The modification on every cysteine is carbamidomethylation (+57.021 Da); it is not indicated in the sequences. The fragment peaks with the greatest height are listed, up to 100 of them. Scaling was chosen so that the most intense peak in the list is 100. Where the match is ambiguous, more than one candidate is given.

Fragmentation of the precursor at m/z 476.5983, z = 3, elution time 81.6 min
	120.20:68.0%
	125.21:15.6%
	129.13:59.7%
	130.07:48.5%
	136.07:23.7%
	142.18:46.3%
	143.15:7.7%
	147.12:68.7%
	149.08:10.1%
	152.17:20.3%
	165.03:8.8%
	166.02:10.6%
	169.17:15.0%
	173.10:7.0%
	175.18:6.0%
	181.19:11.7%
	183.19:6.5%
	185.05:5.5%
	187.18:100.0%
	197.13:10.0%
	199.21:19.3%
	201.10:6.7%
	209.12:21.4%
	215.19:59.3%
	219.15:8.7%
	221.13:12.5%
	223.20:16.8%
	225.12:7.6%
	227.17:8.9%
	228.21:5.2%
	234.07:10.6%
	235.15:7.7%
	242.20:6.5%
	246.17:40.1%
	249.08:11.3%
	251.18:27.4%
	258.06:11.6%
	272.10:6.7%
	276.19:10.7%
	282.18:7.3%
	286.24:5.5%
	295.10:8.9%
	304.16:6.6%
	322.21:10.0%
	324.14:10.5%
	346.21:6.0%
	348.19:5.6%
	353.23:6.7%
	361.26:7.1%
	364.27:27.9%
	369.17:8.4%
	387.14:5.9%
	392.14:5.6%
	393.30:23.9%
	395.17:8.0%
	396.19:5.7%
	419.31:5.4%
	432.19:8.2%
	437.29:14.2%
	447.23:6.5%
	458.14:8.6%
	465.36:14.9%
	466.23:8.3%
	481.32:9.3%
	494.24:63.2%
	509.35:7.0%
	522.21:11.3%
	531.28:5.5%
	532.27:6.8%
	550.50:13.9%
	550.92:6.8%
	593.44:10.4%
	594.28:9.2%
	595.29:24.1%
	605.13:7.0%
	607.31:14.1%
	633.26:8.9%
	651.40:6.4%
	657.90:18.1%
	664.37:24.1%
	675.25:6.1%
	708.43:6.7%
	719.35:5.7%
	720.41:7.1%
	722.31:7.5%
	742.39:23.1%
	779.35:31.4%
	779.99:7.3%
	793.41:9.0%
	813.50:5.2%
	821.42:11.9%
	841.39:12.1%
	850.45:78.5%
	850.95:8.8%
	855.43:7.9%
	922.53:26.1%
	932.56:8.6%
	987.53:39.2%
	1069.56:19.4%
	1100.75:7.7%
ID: LTLLHADAAEFVK 99%
Calculated monoisotopic mass: 1426.7820 Da | Error: -6.3 ppm | Share of listed intensity explained: 44% | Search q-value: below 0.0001 | Protein: PABS domain-containing protein (AB1Y20_012565, A0AB34IJR8) | Organism: Prymnesium parvum | Measured neutral mass: 1426.773 Da
Fragment ions: [(120.20, "imm(F)"), (129.13, "y1-H2O"), (147.12, "y1"), (187.18, "a2"), (197.13, "b2-H2O or y3++"), (215.19, "b2"), (246.17, "y2"), (393.30, "y3"), (494.24, "y9++"), (522.21, "y4"), (550.92, "y10++"), (593.44, "y5"), (607.31, "y11++"), (657.90, "y12++"), (664.37, "y6"), (779.35, "y7"), (850.45, "y8"), (987.53, "y9")]

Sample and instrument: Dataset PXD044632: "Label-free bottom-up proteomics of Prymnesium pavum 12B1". Sample from Prymnesium parvum. Experimental condition: strain: 12B1; material: lyophilized cell pellet; extract: tryptic peptides (urea/SDS lysate). Peptides were produced with trypsin as the protease. Acquisition: HCD on Orbitrap Fusion. Fragment m/z values are accurate only to about 0.5.